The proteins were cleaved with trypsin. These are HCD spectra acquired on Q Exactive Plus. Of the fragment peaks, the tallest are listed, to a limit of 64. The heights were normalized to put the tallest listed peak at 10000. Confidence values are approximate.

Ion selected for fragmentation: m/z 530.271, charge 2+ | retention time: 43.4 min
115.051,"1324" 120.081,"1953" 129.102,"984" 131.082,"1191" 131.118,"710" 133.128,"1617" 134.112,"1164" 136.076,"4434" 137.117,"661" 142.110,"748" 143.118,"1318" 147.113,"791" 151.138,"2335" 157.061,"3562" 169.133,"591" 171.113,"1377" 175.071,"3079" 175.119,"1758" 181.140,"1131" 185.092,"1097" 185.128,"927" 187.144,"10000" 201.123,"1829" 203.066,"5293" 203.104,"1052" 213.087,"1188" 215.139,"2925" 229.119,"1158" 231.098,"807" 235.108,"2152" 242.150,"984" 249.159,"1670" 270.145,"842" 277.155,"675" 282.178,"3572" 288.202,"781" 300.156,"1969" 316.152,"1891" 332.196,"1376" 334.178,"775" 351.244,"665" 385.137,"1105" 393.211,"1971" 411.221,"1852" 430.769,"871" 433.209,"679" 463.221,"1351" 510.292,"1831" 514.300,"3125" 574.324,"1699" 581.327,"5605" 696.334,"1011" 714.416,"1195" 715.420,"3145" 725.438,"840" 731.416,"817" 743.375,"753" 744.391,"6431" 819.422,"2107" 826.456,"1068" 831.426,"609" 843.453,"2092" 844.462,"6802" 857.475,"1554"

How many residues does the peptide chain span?
It contains 9 residues.

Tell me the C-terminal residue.
Lysine, written K.

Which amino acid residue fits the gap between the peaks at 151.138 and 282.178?
For a gap of 131.040, the match is methionine (M), with residue mass 131.040.

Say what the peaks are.
  151.138 y1
  282.178 y2
  411.221 y3
  510.292 y4
  581.327 y5
  744.391 y6
  857.475 y7
  203.066 b2
  316.152 b3
  133.128 y1-H2O
  134.112 y1-NH3
  393.211 y3-H2O
  175.071 a2
  300.156 int AVE
  334.178 int YAV
  463.221 int DLYA
  136.076 Y immonium

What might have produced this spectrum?
SDLYAVEMK[+4.0251] [very high]